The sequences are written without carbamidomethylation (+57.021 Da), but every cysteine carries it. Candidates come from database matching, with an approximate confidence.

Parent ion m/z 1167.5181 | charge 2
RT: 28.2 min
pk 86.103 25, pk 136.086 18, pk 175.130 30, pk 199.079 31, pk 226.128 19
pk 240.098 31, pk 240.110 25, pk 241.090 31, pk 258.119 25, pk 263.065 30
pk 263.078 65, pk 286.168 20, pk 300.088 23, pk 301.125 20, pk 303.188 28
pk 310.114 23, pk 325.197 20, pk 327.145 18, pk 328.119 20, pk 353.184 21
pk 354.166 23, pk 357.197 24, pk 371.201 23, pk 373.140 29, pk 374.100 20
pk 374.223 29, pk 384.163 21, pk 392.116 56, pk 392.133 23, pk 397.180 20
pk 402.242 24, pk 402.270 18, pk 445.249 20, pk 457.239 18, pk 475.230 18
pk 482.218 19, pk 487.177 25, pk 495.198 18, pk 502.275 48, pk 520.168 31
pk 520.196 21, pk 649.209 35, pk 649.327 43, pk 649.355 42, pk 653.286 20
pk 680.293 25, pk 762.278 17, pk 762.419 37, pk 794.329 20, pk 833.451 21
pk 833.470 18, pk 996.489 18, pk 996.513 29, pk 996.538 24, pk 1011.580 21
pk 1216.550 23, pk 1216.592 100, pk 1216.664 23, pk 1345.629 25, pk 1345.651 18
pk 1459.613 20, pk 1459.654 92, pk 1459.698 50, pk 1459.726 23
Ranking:
1. M[Oxidation]DEQELINEGYYAIFGAAGAR (0.99)
Elemental formula: C102H152N26O35S
Monoisotopic mass: 2333.0634 Da
Mass error: -17.9 ppm
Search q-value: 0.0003
From protein: Aconitate hydratase B (acnB, P56418)
Protein positions: 740-760
Measured neutral mass: 2333.022 Da
Order not fixed by the main ion series: M1-D2, G10-Y11, G19-R21
Fragment annotation: b2 (263.065), y3 (303.188), b3-64 (328.119), y4-17 (357.197), int DEQ (373.140), b3-18 (374.100), y4 (374.223), b3 (392.116), y5 (445.249), y6 (502.275), b4 (520.168), b5 (649.209), y7 (649.355), b6 (762.278), y8 (762.419), y9 (833.470), y10 (996.538), y12 (1216.592), y13 (1345.651), y14 (1459.698)

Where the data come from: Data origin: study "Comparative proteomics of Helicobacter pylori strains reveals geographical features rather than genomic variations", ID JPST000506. Recorded for this sample: organism: Helicobacter pylori. The proteins had been digested by trypsin.